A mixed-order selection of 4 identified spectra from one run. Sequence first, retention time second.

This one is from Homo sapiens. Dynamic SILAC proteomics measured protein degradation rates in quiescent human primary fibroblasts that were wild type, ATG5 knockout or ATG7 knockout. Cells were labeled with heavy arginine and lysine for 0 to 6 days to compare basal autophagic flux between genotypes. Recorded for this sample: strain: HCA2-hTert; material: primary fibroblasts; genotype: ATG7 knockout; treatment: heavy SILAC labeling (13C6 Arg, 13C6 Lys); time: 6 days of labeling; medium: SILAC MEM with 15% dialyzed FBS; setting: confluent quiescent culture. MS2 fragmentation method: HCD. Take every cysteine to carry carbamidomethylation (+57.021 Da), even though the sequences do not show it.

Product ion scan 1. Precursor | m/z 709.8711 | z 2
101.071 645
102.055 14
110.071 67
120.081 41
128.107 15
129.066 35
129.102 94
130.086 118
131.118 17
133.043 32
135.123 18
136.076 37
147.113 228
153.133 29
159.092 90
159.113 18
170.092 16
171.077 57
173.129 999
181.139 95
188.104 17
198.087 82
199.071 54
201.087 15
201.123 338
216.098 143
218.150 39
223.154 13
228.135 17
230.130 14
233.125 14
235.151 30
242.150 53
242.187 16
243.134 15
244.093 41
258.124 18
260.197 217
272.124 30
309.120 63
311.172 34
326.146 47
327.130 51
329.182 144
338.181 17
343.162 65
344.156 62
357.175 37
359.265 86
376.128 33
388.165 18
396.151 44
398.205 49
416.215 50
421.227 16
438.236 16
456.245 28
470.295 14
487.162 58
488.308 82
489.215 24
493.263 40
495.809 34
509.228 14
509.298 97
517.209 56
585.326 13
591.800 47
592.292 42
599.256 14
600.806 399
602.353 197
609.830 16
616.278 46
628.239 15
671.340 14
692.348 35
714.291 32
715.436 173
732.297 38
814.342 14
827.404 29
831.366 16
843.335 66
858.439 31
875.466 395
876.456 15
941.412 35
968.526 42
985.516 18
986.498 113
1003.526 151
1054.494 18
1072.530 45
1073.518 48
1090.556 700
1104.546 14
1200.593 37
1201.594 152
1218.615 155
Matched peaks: 101.071 Q immonium; 102.055 E immonium; 129.102 y1-H2O; 130.086 y1-NH3; 133.043 C(cam) immonium; 147.113 y1; 173.129 a2; 188.104 int. QS-CO; 198.087 int. QS-H2O; 201.123 b2; 216.098 int. QS; 228.135 int. LN; 242.150 int. LQ; 242.187 y2-H2O; 244.093 int. NE; 260.197 y2; 311.172 b3-H2O; 326.146 int. QSQ-H2O; 329.182 b3; 343.162 int. NEV; 344.156 int. QSQ; 357.175 int. LNE; 359.265 y3; 376.128 int. SQC; 388.165 int. CLN; 398.205 b4-H2O; 416.215 b4; 438.236 y7^2; 456.245 int. LNEV; 470.295 y4-H2O; 488.308 y4; 489.215 int. SQCL; 493.263 y8-H2O^2; 517.209 int. CLNE; 585.326 y5-NH3; 600.806 y10-H2O^2; 602.353 y5; 715.436 y6; 858.439 y7-NH3; 875.466 y7; 985.516 y8-H2O; 986.498 y8-NH3; 1003.526 y8; 1090.556 y9; 1201.594 y10-NH3; 1218.615 y10
Suggested sequence: SLQSQCLNEVLK (99%)
RT: 52.8 min

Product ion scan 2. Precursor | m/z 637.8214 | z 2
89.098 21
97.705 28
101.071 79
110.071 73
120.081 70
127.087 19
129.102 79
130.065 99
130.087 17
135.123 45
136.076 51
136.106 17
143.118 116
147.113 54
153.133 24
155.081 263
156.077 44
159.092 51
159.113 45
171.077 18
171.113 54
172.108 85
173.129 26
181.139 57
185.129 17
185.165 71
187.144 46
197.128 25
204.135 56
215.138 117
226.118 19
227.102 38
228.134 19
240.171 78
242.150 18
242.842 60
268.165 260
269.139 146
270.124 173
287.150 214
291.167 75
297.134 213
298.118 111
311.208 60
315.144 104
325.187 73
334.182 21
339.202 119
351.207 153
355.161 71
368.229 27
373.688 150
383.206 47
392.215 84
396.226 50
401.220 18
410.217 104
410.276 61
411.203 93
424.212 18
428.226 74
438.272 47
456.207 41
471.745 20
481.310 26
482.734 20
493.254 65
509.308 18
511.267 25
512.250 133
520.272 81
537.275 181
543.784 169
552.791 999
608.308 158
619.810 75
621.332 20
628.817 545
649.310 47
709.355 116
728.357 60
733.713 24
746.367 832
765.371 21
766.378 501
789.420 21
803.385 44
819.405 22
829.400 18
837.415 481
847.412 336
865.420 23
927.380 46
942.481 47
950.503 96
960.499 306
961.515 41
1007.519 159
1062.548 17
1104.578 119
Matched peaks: 101.071 a1; 129.102 y1-H2O; 130.087 y1-NH3; 147.113 y1; 159.092 W immonium; 204.135 y2; 287.150 a2; 291.167 y3; 297.134 b2-H2O; 298.118 b2-NH3; 315.144 b2; 355.161 int. PEQ; 373.688 y7^2; 383.206 int. WLT-H2O; 392.215 y4; 401.220 int. WLT; 410.217 b3-H2O; 411.203 b3-NH3; 424.212 y8^2; 428.226 b3; 456.207 int. TPEQ; 471.745 y9-H2O^2; 511.267 b4-H2O; 512.250 b4-NH3; 520.272 y5; 628.817 p-H2O^2; 649.310 y6; 728.357 y7-H2O; 746.367 y7; 829.400 y8-H2O; 847.412 y8; 865.420 b7-H2O; 942.481 y9-H2O; 960.499 y9
Suggested sequence: QWLTPEQTSGK (99%)
RT: 45.7 min

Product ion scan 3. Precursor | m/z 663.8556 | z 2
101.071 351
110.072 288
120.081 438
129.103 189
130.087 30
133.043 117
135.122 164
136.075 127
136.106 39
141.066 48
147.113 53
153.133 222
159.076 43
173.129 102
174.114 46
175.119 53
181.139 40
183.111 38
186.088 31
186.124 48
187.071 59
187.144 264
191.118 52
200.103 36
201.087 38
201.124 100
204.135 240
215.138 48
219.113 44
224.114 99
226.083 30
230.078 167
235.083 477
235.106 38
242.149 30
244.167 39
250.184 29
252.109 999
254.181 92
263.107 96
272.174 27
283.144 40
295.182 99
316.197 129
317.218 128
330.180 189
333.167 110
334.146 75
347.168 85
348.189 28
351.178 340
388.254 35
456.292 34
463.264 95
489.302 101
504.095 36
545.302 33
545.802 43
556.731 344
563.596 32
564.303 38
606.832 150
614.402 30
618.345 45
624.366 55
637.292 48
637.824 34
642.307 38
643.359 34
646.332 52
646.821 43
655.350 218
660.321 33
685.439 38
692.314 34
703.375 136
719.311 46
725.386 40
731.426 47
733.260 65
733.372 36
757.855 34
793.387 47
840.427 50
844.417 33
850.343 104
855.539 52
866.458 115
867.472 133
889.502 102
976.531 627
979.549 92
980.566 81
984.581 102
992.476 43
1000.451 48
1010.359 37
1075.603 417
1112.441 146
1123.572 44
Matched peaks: 110.072 H immonium; 129.103 y1-H2O; 130.087 y1-NH3; 141.066 int. GT-H2O; 147.113 y1; 159.076 int. GT; 186.124 y2-H2O; 187.144 int. TL-CO; 204.135 y2; 215.138 int. TL; 224.114 a2; 235.083 b2-NH3; 242.149 int. ALG; 252.109 b2; 317.218 y3; 333.167 b3-H2O; 351.178 b3; 388.254 y4; 489.302 y5; 606.832 y12^2; 618.345 y6; 731.426 y7; 889.502 y9; 976.531 y10; 992.476 b10-H2O; 1075.603 y11; 1123.572 b11
Suggested sequence: NHVSGTLETALGK (99%)
RT: 44.2 min

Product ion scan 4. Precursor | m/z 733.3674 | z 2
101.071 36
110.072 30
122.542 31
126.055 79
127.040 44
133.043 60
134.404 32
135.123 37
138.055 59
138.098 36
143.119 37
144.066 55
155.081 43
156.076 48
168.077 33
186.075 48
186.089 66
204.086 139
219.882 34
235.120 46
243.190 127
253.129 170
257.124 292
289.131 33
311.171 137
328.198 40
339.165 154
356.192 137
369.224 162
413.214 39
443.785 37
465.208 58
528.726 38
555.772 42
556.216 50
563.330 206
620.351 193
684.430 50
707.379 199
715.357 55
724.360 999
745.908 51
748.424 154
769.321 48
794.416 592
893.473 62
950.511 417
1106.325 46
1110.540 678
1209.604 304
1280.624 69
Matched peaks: 101.071 a1; 133.043 C(cam) immonium; 155.081 int. GP; 168.077 b2-H2O; 186.089 b2; 257.124 b3; 328.198 a4; 339.165 b4-NH3; 356.192 b4; 369.224 y3; 555.772 y11^2; 556.216 b6-NH3; 563.330 y5; 620.351 y6; 707.379 y7; 724.360 p-H2O^2; 794.416 y8; 893.473 y9; 950.511 y10; 1110.540 y11; 1209.604 y12
Suggested sequence: QGAVCGVSSGPPPPR (99%)
RT: 35.7 min